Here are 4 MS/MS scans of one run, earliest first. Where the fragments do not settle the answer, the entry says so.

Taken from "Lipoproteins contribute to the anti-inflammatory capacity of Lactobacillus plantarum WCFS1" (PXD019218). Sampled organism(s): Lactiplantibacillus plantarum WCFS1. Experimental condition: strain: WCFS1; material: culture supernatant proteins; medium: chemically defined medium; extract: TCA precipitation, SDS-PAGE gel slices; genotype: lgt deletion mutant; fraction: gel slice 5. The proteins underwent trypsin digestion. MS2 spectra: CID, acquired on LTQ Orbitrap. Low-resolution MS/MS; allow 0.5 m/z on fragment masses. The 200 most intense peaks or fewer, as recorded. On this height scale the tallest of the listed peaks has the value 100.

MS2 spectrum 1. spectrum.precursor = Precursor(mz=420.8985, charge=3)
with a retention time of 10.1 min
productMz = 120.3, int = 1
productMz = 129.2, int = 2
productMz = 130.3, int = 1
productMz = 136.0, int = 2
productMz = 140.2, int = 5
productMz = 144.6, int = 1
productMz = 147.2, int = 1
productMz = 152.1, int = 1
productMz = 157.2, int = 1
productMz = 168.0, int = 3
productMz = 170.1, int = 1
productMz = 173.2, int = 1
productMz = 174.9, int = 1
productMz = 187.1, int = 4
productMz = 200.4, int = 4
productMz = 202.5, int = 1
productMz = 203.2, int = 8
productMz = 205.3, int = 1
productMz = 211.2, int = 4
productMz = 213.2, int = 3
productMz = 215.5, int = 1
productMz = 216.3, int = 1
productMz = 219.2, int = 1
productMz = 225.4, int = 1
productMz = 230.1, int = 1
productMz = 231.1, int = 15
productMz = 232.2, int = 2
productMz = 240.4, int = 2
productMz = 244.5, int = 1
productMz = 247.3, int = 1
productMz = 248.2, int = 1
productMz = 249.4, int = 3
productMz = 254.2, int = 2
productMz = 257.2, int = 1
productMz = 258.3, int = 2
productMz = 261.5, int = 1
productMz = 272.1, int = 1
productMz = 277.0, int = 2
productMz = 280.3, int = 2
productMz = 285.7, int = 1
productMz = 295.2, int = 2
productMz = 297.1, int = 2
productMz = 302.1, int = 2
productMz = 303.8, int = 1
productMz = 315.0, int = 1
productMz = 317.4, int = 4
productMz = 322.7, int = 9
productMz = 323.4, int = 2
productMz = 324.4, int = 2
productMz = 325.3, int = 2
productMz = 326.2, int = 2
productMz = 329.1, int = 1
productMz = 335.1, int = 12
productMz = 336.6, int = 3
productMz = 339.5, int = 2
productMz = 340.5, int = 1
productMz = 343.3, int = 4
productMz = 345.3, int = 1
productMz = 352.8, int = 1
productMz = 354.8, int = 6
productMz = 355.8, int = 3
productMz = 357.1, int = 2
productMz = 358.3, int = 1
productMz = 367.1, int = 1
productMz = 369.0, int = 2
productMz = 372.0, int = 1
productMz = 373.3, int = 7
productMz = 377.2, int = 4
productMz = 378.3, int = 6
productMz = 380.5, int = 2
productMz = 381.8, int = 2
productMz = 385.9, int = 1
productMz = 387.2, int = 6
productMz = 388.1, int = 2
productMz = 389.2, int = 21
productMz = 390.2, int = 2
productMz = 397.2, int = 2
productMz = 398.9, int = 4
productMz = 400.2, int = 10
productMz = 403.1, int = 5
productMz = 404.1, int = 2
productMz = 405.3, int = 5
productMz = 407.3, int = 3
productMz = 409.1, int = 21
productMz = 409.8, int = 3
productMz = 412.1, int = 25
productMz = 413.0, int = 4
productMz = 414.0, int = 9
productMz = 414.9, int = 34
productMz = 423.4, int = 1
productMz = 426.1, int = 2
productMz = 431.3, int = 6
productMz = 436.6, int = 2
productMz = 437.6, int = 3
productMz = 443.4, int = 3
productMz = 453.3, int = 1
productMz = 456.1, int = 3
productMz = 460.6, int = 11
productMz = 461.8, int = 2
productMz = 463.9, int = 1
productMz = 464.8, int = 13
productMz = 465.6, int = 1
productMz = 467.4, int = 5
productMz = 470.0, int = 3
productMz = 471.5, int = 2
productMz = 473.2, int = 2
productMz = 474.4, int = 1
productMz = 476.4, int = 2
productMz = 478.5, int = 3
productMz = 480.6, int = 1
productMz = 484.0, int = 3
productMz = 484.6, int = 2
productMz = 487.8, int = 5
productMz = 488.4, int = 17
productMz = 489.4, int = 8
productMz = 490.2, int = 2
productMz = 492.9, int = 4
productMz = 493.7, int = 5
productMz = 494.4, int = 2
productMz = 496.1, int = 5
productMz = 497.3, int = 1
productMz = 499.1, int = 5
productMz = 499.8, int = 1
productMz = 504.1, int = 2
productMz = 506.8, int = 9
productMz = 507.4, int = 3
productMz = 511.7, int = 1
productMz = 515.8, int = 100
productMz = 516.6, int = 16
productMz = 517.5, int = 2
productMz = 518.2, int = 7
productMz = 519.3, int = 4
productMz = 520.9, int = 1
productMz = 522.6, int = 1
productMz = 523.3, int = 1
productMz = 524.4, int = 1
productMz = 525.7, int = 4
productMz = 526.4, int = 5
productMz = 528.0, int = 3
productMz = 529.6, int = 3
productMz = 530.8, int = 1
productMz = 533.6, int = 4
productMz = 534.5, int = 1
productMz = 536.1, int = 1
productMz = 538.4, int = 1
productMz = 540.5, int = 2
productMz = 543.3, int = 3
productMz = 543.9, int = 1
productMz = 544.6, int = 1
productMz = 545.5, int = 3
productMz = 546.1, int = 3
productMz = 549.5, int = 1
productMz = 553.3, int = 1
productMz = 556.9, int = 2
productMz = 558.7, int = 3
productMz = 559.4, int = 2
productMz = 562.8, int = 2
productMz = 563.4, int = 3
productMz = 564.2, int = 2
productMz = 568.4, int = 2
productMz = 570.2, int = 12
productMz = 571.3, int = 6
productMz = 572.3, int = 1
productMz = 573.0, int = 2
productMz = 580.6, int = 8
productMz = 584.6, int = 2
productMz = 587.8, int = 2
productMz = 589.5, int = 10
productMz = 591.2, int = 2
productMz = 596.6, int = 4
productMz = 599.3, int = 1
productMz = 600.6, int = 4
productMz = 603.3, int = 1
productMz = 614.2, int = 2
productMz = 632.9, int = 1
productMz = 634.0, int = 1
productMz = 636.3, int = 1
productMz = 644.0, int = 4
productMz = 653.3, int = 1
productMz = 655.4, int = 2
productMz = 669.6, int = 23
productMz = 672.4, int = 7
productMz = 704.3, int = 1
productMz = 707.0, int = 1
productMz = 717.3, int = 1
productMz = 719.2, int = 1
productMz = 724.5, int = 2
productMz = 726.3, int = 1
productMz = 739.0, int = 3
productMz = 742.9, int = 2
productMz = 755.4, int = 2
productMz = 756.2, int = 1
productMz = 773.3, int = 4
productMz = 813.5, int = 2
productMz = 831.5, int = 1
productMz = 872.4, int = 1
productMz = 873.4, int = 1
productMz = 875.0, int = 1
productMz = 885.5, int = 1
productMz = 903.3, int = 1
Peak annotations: 389.2 -> y3+ +NQK, 488.4 -> y4+ +V, 515.8 -> y9++, 580.6 -> y10++ +E, 231.1 -> b2+ +TE, 302.1 -> b3+ +A, 672.4 -> b6+ +KEI, 773.3 -> b7+ +T, 506.8 -> y9-H2O++, 414.9 -> p-H2O+++, 390.2 -> y3+ M+1
Likeliest peptide: TEAKEITVNQK, 0.95

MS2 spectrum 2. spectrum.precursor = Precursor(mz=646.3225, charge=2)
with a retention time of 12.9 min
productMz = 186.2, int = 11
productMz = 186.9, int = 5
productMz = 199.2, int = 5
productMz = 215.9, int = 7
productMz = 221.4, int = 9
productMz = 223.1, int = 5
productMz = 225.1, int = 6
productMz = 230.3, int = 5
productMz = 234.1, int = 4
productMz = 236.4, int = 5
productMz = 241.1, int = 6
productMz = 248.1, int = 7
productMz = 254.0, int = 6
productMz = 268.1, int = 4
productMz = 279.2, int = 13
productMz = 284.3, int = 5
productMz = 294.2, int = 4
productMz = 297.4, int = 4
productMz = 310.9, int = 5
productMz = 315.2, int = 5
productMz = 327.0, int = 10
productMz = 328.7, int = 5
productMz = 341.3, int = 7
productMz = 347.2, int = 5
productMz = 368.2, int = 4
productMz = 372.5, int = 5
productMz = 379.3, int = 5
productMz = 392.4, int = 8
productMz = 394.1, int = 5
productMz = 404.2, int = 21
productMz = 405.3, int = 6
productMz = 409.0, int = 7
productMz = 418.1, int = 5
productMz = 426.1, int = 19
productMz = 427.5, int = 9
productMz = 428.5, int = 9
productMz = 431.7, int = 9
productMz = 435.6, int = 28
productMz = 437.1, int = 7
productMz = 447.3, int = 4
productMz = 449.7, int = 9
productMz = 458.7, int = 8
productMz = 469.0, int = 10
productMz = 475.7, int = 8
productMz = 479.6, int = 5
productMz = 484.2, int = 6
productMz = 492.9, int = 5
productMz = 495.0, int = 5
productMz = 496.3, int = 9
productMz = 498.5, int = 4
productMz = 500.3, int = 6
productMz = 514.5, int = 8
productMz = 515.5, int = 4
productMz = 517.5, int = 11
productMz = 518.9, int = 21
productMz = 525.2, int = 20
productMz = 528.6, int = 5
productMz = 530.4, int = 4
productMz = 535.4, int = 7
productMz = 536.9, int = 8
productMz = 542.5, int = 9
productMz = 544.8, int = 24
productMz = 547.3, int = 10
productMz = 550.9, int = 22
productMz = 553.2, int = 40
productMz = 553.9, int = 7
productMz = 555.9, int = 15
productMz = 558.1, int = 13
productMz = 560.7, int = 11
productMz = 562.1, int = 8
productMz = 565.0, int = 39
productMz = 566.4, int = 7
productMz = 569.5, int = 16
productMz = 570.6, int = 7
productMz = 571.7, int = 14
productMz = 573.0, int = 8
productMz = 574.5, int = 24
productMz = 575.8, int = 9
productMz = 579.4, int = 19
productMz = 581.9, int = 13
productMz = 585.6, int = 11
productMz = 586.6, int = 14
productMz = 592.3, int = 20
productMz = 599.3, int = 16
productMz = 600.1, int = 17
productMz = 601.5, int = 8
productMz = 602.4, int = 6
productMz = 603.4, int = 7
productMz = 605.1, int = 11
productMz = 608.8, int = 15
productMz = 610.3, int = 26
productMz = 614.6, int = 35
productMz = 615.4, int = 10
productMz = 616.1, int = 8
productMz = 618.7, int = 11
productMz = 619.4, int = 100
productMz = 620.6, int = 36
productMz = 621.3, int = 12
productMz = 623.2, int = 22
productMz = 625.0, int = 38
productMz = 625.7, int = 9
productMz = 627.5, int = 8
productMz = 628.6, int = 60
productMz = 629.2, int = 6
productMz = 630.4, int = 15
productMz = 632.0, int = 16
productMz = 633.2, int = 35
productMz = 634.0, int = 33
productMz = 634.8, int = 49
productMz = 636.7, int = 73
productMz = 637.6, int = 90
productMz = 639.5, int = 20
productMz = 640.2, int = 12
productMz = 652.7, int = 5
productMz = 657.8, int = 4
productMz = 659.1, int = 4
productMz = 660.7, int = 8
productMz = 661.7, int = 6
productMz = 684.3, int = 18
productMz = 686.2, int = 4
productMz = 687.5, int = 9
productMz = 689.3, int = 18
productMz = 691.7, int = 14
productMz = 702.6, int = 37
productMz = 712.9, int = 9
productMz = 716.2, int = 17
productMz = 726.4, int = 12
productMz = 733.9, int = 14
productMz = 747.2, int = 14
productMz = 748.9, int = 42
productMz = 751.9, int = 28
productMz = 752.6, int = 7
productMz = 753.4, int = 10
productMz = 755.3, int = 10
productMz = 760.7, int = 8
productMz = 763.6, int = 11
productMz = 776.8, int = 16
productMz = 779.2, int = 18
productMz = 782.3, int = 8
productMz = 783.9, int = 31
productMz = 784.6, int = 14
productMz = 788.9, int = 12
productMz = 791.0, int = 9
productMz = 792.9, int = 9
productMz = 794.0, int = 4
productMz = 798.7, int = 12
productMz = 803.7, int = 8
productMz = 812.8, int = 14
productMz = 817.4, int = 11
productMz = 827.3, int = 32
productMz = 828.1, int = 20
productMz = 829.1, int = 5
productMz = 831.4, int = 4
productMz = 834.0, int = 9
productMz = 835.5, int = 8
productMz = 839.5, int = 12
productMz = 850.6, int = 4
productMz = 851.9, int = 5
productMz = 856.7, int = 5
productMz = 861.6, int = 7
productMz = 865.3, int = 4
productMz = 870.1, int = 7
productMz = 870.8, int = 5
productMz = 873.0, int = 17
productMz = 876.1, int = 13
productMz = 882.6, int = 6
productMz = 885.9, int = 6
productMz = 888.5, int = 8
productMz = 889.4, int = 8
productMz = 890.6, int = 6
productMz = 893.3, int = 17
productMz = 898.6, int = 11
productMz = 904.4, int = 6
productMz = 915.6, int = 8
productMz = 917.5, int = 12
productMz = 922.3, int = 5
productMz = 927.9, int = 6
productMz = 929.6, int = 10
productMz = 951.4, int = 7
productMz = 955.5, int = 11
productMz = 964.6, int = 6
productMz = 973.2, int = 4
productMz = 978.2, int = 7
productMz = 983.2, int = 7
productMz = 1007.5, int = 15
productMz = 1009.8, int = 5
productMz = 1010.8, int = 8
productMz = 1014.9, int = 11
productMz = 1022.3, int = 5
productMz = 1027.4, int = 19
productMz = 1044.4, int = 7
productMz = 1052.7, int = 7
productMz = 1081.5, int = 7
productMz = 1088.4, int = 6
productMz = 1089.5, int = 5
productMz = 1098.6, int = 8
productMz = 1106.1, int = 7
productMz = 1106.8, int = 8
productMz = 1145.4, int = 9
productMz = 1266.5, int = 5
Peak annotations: 248.1 -> y2+ +TK, 347.2 -> y3+ +V, 404.2 -> y4+ +G, 893.3 -> y8+, 1007.5 -> y9+ +N, 186.2 -> b2+ +AN, 888.5 -> b8+, 1044.4 -> b10+ +GV, 1145.4 -> b11+ +T, 268.1 -> b3-NH3+, 496.3 -> b5-NH3+, 1027.4 -> b10-NH3+, 637.6 -> p-H2O++, 405.3 -> y4+ M+1
Likeliest peptide: ANVNNM(ox)VEGVTK, 0.75 or anything else, 0.25

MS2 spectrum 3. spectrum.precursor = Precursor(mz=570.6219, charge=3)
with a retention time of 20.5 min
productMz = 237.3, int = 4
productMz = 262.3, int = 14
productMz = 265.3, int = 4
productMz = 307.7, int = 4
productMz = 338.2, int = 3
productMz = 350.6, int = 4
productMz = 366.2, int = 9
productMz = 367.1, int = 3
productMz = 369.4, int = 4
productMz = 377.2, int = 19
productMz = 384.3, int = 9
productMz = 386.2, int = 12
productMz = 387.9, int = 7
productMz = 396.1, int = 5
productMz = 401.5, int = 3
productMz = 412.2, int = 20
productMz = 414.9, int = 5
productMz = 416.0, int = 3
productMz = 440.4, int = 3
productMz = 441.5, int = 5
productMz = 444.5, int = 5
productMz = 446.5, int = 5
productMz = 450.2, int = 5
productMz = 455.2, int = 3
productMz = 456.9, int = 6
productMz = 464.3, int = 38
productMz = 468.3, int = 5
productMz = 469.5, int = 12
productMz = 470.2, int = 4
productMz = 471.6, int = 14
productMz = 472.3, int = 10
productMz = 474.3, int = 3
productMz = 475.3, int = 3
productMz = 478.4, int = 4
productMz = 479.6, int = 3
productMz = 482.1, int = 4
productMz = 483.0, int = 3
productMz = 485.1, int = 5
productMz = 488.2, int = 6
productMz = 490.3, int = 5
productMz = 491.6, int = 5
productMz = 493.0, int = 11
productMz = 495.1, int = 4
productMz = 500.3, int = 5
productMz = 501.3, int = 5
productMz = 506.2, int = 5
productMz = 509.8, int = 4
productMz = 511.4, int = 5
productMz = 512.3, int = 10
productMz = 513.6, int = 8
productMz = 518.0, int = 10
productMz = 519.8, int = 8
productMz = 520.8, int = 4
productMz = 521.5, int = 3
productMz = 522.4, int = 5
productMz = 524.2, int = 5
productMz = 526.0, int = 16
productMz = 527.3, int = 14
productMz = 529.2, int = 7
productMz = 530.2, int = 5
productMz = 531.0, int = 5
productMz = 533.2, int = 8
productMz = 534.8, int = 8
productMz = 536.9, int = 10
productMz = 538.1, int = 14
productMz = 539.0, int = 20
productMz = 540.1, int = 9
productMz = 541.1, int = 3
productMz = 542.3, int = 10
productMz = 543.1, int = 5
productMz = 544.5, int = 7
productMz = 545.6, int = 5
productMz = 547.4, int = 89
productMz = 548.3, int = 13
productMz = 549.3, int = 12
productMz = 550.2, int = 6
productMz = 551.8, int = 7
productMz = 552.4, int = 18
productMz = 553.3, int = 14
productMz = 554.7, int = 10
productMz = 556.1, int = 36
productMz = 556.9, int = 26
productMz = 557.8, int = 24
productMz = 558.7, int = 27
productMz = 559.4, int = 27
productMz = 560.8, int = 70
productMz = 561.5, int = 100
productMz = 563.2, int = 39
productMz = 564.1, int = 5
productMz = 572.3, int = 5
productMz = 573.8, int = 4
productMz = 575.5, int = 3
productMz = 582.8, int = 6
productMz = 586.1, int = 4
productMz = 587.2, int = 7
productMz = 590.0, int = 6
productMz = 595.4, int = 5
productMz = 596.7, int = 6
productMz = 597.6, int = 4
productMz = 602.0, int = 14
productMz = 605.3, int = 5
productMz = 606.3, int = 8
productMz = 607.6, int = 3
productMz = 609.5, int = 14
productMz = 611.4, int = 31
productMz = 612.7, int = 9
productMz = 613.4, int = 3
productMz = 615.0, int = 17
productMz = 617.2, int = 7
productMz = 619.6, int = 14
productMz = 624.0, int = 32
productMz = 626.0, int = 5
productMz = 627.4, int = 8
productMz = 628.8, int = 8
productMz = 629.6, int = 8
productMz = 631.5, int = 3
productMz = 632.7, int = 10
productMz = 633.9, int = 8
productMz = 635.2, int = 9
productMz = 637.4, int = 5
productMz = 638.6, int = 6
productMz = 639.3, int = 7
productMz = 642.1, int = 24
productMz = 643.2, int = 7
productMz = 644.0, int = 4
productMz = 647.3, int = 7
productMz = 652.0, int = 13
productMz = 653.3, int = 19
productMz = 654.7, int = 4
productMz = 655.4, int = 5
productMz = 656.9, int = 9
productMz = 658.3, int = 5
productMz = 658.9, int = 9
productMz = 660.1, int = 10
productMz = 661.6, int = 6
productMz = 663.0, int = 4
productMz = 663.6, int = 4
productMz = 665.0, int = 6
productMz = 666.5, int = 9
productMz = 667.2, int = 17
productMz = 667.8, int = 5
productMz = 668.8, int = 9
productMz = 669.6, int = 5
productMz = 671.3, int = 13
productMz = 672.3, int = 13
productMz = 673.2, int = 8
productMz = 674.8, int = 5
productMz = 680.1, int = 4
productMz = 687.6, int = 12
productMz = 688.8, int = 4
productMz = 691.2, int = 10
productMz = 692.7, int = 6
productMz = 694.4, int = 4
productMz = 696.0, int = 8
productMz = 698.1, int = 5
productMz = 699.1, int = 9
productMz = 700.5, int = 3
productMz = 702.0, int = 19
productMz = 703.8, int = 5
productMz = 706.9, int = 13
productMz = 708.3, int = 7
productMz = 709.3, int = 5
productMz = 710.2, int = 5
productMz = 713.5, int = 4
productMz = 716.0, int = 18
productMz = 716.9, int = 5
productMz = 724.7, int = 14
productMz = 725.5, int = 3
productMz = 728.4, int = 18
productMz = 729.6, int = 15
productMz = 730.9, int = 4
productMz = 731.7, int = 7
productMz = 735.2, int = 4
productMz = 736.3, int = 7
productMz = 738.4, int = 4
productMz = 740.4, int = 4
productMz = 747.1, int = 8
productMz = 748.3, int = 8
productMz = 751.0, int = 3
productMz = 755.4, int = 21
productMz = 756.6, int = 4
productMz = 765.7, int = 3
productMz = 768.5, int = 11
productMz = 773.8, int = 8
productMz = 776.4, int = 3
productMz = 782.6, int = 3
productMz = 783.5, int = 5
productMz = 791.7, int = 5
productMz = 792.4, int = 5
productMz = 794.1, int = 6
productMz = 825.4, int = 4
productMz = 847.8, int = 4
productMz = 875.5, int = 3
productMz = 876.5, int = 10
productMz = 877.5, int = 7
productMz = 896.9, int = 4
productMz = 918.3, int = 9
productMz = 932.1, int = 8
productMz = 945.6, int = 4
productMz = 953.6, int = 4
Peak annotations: 262.3 -> y2+ +SR, 377.2 -> y3+ +D, 464.3 -> y4+ +S, 563.2 -> y5+ +V, 691.2 -> y6+ +Q, 792.4 -> y7+ +T, 534.8 -> y9++ +IY, 529.2 -> b5+, 755.4 -> b7+ +II, 624.0 -> b11++, 768.5 -> b14++ +SDS, 564.1 -> y5+ M+1, 756.6 -> b7+ M+1
Likeliest peptide: KNGNDIIYTQVSDSR, 0.95

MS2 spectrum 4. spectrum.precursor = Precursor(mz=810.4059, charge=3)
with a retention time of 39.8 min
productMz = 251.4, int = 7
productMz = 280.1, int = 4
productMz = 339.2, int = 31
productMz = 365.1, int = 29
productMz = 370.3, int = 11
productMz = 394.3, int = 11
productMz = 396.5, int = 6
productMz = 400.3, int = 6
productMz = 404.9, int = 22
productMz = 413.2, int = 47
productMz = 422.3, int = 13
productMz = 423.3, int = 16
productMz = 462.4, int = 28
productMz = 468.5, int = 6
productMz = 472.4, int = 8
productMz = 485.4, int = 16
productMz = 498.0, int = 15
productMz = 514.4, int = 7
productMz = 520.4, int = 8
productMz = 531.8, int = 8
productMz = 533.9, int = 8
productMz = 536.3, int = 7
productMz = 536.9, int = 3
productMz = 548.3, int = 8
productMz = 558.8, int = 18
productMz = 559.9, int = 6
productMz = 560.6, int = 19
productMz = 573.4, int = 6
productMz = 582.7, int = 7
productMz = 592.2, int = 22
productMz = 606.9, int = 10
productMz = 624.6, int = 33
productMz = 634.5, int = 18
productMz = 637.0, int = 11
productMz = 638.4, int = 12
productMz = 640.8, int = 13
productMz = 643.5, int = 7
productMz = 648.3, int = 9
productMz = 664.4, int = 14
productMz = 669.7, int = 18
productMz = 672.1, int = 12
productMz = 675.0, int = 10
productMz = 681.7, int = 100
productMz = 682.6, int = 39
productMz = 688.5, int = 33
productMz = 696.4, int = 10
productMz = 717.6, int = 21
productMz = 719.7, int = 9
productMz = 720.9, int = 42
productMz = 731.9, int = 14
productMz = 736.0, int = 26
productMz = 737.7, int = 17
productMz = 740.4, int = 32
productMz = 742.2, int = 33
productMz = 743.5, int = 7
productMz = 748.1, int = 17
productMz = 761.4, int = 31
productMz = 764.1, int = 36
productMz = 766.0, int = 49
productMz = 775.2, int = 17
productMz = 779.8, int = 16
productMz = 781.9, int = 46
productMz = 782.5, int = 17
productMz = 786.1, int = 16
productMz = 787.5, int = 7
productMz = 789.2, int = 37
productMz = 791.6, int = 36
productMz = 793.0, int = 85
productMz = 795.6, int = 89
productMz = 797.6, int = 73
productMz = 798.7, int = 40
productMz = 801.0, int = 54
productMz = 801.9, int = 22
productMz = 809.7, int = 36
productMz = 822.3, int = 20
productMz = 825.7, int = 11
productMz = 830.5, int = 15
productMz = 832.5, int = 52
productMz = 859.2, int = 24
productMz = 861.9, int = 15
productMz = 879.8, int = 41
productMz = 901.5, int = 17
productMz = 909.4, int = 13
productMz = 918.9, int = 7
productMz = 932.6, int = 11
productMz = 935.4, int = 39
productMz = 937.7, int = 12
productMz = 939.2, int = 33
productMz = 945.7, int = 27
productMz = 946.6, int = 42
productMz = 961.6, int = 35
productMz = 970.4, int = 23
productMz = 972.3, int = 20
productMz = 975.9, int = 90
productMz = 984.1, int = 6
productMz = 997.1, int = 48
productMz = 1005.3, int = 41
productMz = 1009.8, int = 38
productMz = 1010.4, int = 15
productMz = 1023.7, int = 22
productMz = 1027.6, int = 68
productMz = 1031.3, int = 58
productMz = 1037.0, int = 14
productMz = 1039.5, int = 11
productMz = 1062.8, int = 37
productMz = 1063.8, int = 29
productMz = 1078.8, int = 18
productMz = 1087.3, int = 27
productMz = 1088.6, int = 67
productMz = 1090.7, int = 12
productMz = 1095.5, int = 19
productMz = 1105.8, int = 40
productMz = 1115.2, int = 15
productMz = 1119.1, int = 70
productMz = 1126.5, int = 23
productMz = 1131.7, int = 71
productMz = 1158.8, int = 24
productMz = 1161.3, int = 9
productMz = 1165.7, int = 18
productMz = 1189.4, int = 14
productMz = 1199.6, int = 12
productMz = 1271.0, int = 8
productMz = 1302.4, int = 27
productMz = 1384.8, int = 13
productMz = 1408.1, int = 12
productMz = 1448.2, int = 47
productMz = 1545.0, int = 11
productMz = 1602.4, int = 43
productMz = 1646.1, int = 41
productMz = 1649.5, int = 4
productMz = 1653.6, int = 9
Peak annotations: no assignments
Likeliest peptide: no reliable match